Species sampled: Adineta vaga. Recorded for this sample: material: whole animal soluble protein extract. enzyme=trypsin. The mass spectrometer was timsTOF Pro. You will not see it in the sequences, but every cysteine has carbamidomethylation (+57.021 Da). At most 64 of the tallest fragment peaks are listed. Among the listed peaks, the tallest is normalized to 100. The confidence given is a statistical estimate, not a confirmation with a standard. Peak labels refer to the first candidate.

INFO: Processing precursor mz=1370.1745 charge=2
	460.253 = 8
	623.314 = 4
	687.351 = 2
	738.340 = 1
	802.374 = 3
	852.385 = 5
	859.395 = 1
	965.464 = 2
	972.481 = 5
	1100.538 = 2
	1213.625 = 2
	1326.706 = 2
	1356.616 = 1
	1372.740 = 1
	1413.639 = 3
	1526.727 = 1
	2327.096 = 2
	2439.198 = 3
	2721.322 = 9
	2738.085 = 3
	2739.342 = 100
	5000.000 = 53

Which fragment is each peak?
460.253: y4; 623.314: y5; 738.340: y6; 852.385: y7; 965.464: y8; 1356.616: y12; 1413.639: y13; 1526.727: y14; 2439.198: y22; 687.351: b6; 802.374: b7; 859.395: b8; 972.481: b9; 1100.538: b10; 1213.625: b11; 1326.706: b12; 2739.342: prec

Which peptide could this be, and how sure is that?
ATQLCLDGIQILGGNGYINDYPTSR
Est. probability: 99%